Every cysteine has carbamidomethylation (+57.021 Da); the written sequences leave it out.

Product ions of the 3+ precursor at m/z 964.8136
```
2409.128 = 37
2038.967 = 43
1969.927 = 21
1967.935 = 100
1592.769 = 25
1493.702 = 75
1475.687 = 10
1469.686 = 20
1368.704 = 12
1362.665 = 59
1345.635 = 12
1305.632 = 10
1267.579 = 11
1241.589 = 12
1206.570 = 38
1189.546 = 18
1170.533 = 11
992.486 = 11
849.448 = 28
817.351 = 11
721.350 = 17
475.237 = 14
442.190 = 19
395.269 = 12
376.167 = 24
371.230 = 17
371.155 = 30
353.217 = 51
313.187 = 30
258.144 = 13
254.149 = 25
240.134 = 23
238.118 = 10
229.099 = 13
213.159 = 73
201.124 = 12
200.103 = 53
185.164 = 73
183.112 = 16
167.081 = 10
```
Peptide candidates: {"VIISAPSADAPMFVMGVNQDKYD(-h2o)NSLK": 0.25, "VIISAPSADAPMFVMGVNQDKYDNS(-h2o)LK": 0.10}
Peak identities, assuming the first:
ion	m/z
internal-IS-H2O	183.112
a(2)	185.164
internal-IS	201.124
b(2)	213.159
internal-PM	229.099
internal-PSAD	371.155
internal-PMF	376.167
b(4)-H2O	395.269
internal-PSADA	442.190
internal-PMFV	475.237
y(6)	721.350
y(7)	849.448
y(10)-NH3	1189.546
y(10)	1206.570
y(11)	1305.632
y(12)-NH3	1345.635
y(12)	1362.665
y(13)-H2O	1475.687
y(13)	1493.702
y(14)	1592.769
y(17)	1967.935
y(18)	2038.967
y(22)	2409.128

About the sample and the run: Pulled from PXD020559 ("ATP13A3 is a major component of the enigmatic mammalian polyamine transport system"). The sample was taken from Cricetulus griseus. Sample conditions: strain: CHO cells; material: cells; extract: membrane fraction. Digested with trypsin. Data were collected on Q Exactive HF. Fragment m/z values are singly charged equivalents where a charge could be assigned, and as recorded otherwise.